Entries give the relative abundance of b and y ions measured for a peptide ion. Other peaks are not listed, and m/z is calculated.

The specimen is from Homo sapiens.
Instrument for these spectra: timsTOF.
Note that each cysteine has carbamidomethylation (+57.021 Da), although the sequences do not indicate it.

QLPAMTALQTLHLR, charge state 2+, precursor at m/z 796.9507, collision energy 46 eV
<peaks>
  242.150  0.65 "b2"
  425.262  0.46 "y3"
  639.394  0.65 "y5"
  642.328  0.63 "b6"
  713.365  0.96 "b7"
  767.452  0.67 "y6"
  880.536  0.63 "y7"
  951.573  0.63 "y8"
  1052.621  0.60 "y9"
  1168.639  1.00 "b11"
  1254.699  0.25 "y11"
  1351.751  0.30 "y12"
</peaks>

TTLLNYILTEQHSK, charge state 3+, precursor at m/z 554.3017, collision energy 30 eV
<peaks>
  371.204  0.49 "y3"
  421.722  0.36 "y7²⁺"
  429.271  0.71 "b4"
  543.314  0.62 "b5"
  628.305  0.61 "y5"
  673.359  0.40 "y11²⁺"
  706.377  0.26 "b6"
  729.353  0.68 "y6"
  729.901  0.98 "y12²⁺"
  842.437  1.00 "y7"
  955.521  0.57 "y8"
  1118.584  0.38 "y9"
  1232.627  0.35 "y10"
</peaks>

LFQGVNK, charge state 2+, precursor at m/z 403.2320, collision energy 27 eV
<peaks>
  261.156  0.57 "y2"
  261.160  0.53 "b2"
  417.246  1.00 "y4"
  545.304  0.77 "y5"
  545.308  0.65 "b5"
  659.351  0.63 "b6"
  692.373  0.65 "y6"
</peaks>

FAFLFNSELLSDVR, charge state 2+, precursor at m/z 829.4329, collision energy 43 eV
<peaks>
  219.113  0.77 "b2"
  274.187  0.69 "y2"
  366.181  1.00 "b3"
  476.246  0.62 "y4"
  479.265  0.55 "b4"
  589.330  0.47 "y5"
  626.334  0.44 "b5"
  827.409  0.61 "b7"
  831.457  0.21 "y7"
  918.489  0.99 "y8"
  1032.532  0.42 "y9"
  1292.684  0.69 "y11"
</peaks>

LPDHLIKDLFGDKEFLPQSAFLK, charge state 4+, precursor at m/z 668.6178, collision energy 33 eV
<peaks>
  395.727  1.00 "y7²⁺"
  478.302  0.52 "y4"
  523.306  0.75 "b9²⁺"
  565.334  0.63 "y5"
  576.314  0.63 "b5"
  689.398  0.30 "b6"
  693.393  0.29 "y6"
  790.446  0.47 "y7"
  811.433  0.93 "b14²⁺"
  813.930  0.63 "y14²⁺"
  884.967  0.18 "b15²⁺"
  903.530  0.57 "y8"
  927.985  0.39 "y16²⁺"
  1050.598  0.16 "y9"
  1179.641  0.41 "y10"
</peaks>

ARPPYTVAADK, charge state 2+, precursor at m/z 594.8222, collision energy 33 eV
<peaks>
  228.146  0.69 "b2"
  262.140  0.81 "y2"
  333.177  0.86 "y3"
  404.214  0.99 "y4"
  503.282  0.40 "y5"
  585.314  0.81 "b5"
  604.330  0.67 "y6"
  686.362  0.85 "b6"
  785.430  0.70 "b7"
  856.468  0.38 "b8"
  927.505  0.66 "b9"
  961.499  0.75 "y9"
  1042.532  1.00 "b10"
</peaks>

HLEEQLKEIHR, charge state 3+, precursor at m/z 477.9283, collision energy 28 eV
<peaks>
  251.150  0.40 "b2"
  380.193  0.64 "b3"
  425.262  0.41 "y3"
  504.261  0.46 "b8²⁺"
  509.235  0.70 "b4"
  526.796  0.42 "y8²⁺"
  554.305  0.58 "y4"
  637.294  0.39 "b5"
  647.859  0.99 "y10²⁺"
  682.399  1.00 "y5"
  750.378  0.25 "b6"
  795.484  0.62 "y6"
  1120.600  0.07 "b9"
  1181.627  0.35 "y9"
</peaks>

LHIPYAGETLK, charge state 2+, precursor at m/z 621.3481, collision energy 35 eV
<peaks>
  251.150  0.33 "b2"
  364.234  0.73 "b3"
  547.309  0.57 "y5"
  618.346  0.46 "y6"
  624.350  0.41 "b5"
  695.388  0.44 "b6"
  752.409  0.27 "b7"
  781.409  0.25 "y7"
  878.462  1.00 "y8"
  881.452  0.43 "b8"
  991.546  0.62 "y9"
  1095.583  0.49 "b10"
</peaks>